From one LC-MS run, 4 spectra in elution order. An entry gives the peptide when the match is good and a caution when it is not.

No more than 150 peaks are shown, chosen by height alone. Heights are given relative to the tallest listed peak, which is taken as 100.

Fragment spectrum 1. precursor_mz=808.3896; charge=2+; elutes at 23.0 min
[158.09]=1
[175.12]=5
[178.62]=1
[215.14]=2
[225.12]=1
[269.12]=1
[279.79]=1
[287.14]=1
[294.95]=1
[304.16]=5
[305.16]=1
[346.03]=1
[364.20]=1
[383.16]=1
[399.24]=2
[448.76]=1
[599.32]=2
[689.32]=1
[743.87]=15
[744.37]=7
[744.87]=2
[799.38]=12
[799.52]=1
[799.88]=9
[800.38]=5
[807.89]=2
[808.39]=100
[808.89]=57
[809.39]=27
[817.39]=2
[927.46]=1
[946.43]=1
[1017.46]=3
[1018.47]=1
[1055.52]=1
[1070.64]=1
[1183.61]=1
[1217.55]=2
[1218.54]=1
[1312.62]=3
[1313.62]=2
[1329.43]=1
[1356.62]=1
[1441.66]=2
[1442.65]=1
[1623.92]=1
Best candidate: EIRAEAEQQQQ(+0.98)ER (prob. 85%); or EIRAEAEQQQ(+0.98)QER (prob. 15%)
Positional isomers that this scan does not fully resolve.
Calculated monoisotopic mass: 1614.7598 Da
Precursor mass error: +3.0 ppm
Stretches of unproven order: I2-R3, A4-E5, Q10-Q11
Peak assignments for the leading candidate:
808.39,p++
808.89,p++ isotope
809.39,p++ 2nd isotope
743.87,y12++
799.38,b7+
744.37,y12++ isotope
304.16,y2+
175.12,y1+
800.38,b7+ isotope
1312.62,b11+
1017.46,y8+
215.14,a2+
1217.55,y10+
744.87,y12++ 2nd isotope
1313.62,b11+ isotope
817.39,y6+
1441.66,b12+
399.24,b3+
599.32,b5+
158.09,y1-NH3+
1356.62,y11-NH3+
225.12,b2-H2O+
946.43,y7+
287.14,y2-NH3+
927.46,b8+
1055.52,b9+
1018.47,y8+ isotope
689.32,y5+
305.16,y2+ isotope

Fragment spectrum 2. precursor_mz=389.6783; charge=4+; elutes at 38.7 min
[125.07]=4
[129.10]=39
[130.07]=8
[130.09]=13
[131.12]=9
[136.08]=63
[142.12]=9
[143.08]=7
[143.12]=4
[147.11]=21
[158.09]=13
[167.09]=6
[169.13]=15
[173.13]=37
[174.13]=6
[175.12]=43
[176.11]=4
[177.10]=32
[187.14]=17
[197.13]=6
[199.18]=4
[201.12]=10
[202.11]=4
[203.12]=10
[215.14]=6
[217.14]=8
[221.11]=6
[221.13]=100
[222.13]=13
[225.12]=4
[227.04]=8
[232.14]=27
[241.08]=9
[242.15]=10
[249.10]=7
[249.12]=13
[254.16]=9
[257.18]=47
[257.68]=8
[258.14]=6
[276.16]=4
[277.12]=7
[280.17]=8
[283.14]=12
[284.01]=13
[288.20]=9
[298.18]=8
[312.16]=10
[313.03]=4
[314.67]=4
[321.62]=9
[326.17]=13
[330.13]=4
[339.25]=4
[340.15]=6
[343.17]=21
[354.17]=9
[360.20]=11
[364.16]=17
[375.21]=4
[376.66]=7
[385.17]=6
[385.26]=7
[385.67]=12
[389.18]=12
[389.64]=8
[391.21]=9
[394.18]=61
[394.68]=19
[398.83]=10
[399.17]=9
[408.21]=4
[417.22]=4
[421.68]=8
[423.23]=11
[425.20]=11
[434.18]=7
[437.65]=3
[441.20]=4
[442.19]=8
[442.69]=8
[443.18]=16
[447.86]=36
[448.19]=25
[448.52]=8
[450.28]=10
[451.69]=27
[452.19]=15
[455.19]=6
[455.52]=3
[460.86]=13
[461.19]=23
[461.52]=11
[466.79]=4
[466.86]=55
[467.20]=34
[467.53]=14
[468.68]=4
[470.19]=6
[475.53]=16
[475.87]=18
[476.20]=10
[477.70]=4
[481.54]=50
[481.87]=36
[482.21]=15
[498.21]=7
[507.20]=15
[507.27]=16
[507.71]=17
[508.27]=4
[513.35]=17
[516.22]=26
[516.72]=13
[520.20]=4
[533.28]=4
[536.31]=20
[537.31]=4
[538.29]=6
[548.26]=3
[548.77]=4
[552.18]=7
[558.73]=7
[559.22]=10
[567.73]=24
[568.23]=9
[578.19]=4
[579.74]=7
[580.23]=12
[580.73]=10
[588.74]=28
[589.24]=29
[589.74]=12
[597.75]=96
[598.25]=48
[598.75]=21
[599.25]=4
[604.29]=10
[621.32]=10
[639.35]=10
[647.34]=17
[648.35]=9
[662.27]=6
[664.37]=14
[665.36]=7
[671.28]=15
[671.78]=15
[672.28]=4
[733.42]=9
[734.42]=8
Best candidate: ITFYEDKNFQGR with a calcium ion in place of two protons (+37.947 Da) (unlocalised) (prob. 90%)
Peak assignments:
597.75,y9++
136.08,immonium Y
481.54,y11+++
598.25,y9++ isotope
175.12,y1+
481.87,y11+++ isotope
447.86,y10+++
589.24,y9-NH3++
588.74,y9-H2O++
232.14,y2+
451.69,y7++
516.22,y8++
448.19,y10+++ isotope
598.75,y9++ 2nd isotope
343.17,y3-NH3+
507.71,y8-NH3++
187.14,a2+
507.27,y4+
443.18,y7-NH3++
482.21,y11+++ 2nd isotope
671.78,y10++ isotope
671.28,y10++
158.09,y1-NH3+
516.72,y8++ isotope
589.74,y9-NH3++ isotope
360.20,y3+
398.83,y9+++
604.29,y5-NH3+
621.32,y5+
399.17,y9+++ isotope
448.52,y10+++ 2nd isotope
197.13,b2-H2O+
662.27,y10-H2O++
385.17,p-H2O++++
215.14,b2+
672.28,y10++ 2nd isotope
375.21,y6++
508.27,y4+ isotope
599.25,y9++ 3rd isotope

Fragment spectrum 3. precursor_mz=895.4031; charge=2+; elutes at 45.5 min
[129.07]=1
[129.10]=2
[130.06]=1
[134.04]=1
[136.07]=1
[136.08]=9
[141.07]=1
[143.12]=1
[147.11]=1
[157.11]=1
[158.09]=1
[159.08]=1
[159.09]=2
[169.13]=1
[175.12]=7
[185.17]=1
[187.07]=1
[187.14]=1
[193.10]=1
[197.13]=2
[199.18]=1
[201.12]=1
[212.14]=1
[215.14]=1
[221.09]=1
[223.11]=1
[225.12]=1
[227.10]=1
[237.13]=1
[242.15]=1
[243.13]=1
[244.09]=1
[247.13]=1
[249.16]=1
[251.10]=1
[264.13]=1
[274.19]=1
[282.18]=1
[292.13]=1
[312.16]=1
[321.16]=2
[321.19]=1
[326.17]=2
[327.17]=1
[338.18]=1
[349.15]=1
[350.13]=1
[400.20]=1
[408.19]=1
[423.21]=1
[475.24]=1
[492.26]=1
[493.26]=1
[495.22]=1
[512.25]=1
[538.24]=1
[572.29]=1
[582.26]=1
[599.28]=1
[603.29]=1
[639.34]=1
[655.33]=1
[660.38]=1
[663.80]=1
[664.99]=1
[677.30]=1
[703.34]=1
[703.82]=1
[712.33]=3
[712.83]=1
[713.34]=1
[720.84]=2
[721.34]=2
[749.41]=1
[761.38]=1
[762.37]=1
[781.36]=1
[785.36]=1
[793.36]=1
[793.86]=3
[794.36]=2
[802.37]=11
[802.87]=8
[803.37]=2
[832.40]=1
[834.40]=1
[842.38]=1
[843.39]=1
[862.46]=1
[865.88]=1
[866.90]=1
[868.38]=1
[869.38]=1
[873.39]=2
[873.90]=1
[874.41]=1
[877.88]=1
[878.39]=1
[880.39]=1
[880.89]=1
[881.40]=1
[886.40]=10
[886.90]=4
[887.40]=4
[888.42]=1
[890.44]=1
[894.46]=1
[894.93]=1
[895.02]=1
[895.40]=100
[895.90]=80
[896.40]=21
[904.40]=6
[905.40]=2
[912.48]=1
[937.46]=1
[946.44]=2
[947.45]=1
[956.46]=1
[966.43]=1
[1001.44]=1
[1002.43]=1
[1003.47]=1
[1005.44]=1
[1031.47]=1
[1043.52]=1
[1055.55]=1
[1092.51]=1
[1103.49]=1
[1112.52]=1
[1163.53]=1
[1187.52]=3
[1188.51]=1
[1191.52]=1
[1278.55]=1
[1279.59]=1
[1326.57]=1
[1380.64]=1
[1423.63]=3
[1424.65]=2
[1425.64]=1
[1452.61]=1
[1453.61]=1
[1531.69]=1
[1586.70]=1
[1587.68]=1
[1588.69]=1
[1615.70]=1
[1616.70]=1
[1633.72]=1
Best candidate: GEYPRWN(+0.98)TWSSSYR (prob. 99%)
Calculated monoisotopic mass: 1788.7856 Da
Precursor mass error: +3.4 ppm
Stretches of unproven order: P4-R5
Peak assignments:
895.40,p++
895.90,p++ isotope
896.40,p++ 2nd isotope
802.37,y12++
886.40,y7+
136.08,immonium Y
802.87,y12++ isotope
175.12,y1+
904.40,b7+
887.40,y7+ isotope
1423.63,y11-NH3+
712.33,y11-NH3++
1187.52,y9+
793.86,y12-NH3++
803.37,y12++ 2nd isotope
720.84,y11++
321.16,y2-NH3+
159.09,immonium W
794.36,y12-NH3++ isotope
905.40,b7+ isotope
712.83,y11-NH3++ isotope
1001.44,y8+
158.09,y1-NH3+
187.07,b2+
785.36,y6+
603.29,b5+
1005.44,b8+
1452.61,b12+
599.28,y5+
1587.68,a13+
1188.51,y9+ isotope
1615.70,b13+
1191.52,b9+
159.08,a2+
338.18,y2+
1588.69,a13+ isotope
512.25,y4+
408.19,y3-NH3+
1326.57,y10-NH3+
1278.55,b10+
223.11,internal SY-CO
1616.70,b13+ isotope
663.80,y10-NH3++
793.36,y12-H2O++
1453.61,b12+ isotope
1163.53,a9+
1002.43,y8+ isotope
868.38,y7-H2O+
251.10,internal SY
350.13,b3+
495.22,y4-NH3+
866.90,y13++
1586.70,y12-NH3+
157.11,y1-H2O+
582.26,y5-NH3+
869.38,y7-H2O+ isotope
713.34,y11-NH3++ 2nd isotope

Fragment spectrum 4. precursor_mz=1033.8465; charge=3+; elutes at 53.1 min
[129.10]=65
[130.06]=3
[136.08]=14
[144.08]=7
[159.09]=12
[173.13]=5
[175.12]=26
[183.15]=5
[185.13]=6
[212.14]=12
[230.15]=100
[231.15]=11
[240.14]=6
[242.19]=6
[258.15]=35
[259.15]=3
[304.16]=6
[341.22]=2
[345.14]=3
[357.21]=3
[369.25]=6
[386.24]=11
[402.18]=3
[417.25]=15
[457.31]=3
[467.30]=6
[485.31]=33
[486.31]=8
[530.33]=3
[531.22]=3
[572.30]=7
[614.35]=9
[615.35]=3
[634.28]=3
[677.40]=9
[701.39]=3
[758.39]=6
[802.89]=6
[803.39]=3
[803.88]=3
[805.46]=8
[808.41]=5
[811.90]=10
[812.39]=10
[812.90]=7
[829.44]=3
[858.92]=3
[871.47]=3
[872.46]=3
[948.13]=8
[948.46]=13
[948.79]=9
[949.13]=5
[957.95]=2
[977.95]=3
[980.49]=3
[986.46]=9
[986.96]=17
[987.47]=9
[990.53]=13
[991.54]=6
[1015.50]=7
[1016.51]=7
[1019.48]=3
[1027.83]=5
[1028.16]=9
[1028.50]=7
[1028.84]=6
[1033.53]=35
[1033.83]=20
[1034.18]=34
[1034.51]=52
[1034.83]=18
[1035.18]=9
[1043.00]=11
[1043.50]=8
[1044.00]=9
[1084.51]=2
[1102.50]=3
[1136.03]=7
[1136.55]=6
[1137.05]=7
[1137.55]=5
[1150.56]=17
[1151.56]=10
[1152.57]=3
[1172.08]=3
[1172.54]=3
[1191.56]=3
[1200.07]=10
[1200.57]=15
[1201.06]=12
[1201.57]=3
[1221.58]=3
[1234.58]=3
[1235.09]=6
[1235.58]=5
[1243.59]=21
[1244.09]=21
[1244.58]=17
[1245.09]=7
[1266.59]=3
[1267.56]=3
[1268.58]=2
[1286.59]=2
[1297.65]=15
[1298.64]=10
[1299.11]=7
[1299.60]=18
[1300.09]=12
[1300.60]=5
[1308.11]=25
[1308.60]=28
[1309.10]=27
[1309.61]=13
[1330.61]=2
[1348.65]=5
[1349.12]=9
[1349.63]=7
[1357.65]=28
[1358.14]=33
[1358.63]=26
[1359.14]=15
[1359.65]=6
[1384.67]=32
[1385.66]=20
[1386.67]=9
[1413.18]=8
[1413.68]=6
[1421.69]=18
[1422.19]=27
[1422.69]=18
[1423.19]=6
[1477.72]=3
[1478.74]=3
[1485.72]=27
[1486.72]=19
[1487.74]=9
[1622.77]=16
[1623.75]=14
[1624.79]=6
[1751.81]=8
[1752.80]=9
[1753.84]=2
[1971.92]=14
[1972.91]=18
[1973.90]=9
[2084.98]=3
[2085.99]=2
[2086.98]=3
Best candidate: (+57.02)-SLKVESGAWIGYEHTSFC(+57.02)GQQFILER (prob. 70%)
Peak assignments:
230.15,a2+
258.15,b2+
485.31,b4+
1384.67,y11+
1308.60,y22++ isotope
1357.65,y23++
1309.10,y22++ 2nd isotope
1485.72,y12+
1422.19,y24++ isotope
175.12,y1+
1308.11,y22++
1244.09,y21++ isotope
1243.59,y21++
1486.72,y12+ isotope
1422.69,y24++ 2nd isotope
1421.69,y24++
1299.60,y22-NH3++
1150.56,y9+
1244.58,y21++ 2nd isotope
986.96,y16++ isotope
1622.77,y13+
417.25,y3+
1200.57,y20++ isotope
1297.65,y10+
1971.92,y16+
136.08,immonium Y
948.46,y24+++ isotope
990.53,y8+
1309.61,y22++ 3rd isotope
159.09,immonium W
1201.06,y20++ 2nd isotope
231.15,a2+ isotope
1043.00,y17++
386.24,b3+
1200.07,y20++
811.90,y13++
1151.56,y9+ isotope
614.35,b5+
1044.00,y17++ 2nd isotope
1028.16,p-H2O+++ isotope
986.46,y16++
677.40,y5+
1349.12,y23-NH3++
948.79,y24+++ 2nd isotope
987.47,y16++ 2nd isotope
486.31,b4+ isotope
1751.81,y14+
1043.50,y17++ isotope
948.13,y24+++
805.46,y6+
1413.18,y24-NH3++
1028.50,p-H2O+++ 2nd isotope
1299.11,y22-H2O++
1136.03,y18++
1245.09,y21++ 3rd isotope
1015.50,b9+
1349.63,y23-NH3++ isotope
1016.51,b9+ isotope
304.16,y2+
1423.19,y24++ 3rd isotope
240.14,b2-H2O+
242.19,internal LK
467.30,b4-H2O+
991.54,y8+ isotope
1413.68,y24-NH3++ isotope
1235.09,y21-NH3++
802.89,y13-H2O++
1028.84,p-H2O+++ 3rd isotope
1027.83,p-H2O+++
1348.65,y23-H2O++
1235.58,y21-NH3++ isotope
949.13,y24+++ 3rd isotope
829.44,b8+
2086.98,y17+ 2nd isotope
1201.57,y20++ 3rd isotope
259.15,b2+ isotope
357.21,internal KVE
457.31,a4+
345.14,internal ESGA
530.33,y4+
803.39,y13-H2O++ isotope
402.18,internal SGAW
1234.58,y21-H2O++
615.35,b5+ isotope
1191.56,y20-NH3++
1477.72,b13+
531.22,internal YEHT
701.39,b6+
2084.98,y17+
977.95,y16-NH3++
2085.99,y17+ isotope
957.95,y15++

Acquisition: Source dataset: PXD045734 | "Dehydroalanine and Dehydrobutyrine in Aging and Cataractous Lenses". Sample: Homo sapiens. The study quantifies dehydroalanine and dehydrobutyrine modifications on human lens proteins as a function of donor age and age-related nuclear cataract. Lenses from donors of different age groups, with or without cataract, were dissected into regions and fractionated by solubility before label-free proteomics. Conditions of this sample: material: lens fiber cells; extract: urea-insoluble fraction; lens region: inner nucleus. Peptides were generated by digestion with trypsin. Fragment spectra were generated by HCD and measured on Q Exactive.